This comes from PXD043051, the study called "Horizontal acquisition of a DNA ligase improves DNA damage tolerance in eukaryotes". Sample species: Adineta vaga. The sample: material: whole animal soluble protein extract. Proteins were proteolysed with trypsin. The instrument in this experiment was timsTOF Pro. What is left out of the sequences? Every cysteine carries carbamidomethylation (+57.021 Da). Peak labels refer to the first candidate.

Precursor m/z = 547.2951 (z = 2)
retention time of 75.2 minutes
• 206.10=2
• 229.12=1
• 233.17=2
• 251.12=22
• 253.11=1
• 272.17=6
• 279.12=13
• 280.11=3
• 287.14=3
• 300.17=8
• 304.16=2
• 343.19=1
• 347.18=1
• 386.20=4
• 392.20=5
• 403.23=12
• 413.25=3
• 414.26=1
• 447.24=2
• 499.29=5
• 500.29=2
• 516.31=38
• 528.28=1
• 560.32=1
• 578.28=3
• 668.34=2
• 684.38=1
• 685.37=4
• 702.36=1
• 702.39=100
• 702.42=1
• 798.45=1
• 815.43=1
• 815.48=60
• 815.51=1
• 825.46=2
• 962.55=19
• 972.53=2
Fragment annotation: 229.12 internal VE; 251.12 a2; 272.17 internal IW-CO; 279.12 b2; 287.14 y2-NH3; 300.17 internal IW; 304.16 y2; 343.19 y5-NH3^2; 386.20 y3-NH3; 392.20 b3; 403.23 y3; 413.25 internal IWL; 447.24 internal FIW; 499.29 y4-NH3; 516.31 y4; 528.28 internal WLVE; 560.32 internal FIWL; 578.28 b4; 684.38 y5-H2O; 685.37 y5-NH3; 702.39 y5; 798.45 y6-NH3; 815.48 y6; 962.55 y7
Leading candidate: MFIWLVER
Estimated probability: 0.99
Mods: none | Formula: C53H80N12O11S | Calculated monoisotopic mass: 1092.5790 Da | Precursor mass error: -3.1 ppm | Bonds covered: 6 of 7